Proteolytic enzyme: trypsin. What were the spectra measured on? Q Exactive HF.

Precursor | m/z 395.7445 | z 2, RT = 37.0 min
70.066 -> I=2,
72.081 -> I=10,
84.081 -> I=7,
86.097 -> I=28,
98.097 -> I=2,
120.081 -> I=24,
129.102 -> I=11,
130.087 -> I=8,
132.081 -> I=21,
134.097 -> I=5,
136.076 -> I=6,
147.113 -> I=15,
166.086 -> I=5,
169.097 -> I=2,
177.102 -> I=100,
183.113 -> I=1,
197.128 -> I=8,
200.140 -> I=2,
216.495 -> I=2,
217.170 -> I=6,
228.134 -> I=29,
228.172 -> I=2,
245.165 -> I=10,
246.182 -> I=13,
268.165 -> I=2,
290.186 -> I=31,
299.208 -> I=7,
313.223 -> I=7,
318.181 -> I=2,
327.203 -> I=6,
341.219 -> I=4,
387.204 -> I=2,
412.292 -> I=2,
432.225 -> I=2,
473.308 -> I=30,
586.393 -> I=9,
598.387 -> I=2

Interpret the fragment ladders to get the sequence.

For precursor m/z 395.7445 and charge 2+: neutral mass 789.474 Da.

Series: y; read from: C-terminus; start: water plus a proton (19.018):
y1 147.113: +128.095 = K
y2 246.182: +99.069 = V
y 473.308: +227.126 = a gap that may be A + R, or L/I + N, or Q + V (this step gives no order)
y 586.393: +113.085 = L/I
End of the y ladder to MH+: 204.09 = F with the terminal +57.02

b ions read from the N-terminal end; the starting point is a proton (1.007):
b 318.181: +317.174 = a gap (residues unknown)
b 432.225: +114.044 = a gap consistent with N, or G + G
MH+ minus water minus the last b ion: 340.25 = a gap (residues unknown)

b 432.225 plus y 246.182 differs from the neutral mass plus two protons by 113.08 = L/I

Reading, N- to C-terminus: [Carbamidomethyl]-FL[114.044]LVK (unresolved stretches are given as masses). Each L may be isoleucine.

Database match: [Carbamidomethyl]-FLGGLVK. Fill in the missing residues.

Gap 114.044 -> GG (114.043)
Total: 789.475 Da calculated, 789.474 Da from the precursor.

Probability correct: 90%
Fragment assignments:
147.113  y1+
246.182  y2+
473.308  y5+
586.393  y6+
318.181  b2+
432.225  b4+
129.102  y1-H2O+
130.087  y1-NH3+
228.172  y2-H2O+
177.102  a1+
290.186  a2+
228.134  LGG internal
327.203  GGLV internal
341.219  LGGL internal
72.081  immonium V
84.081  immonium K-NH3
86.097  immonium L/I
120.081  immonium F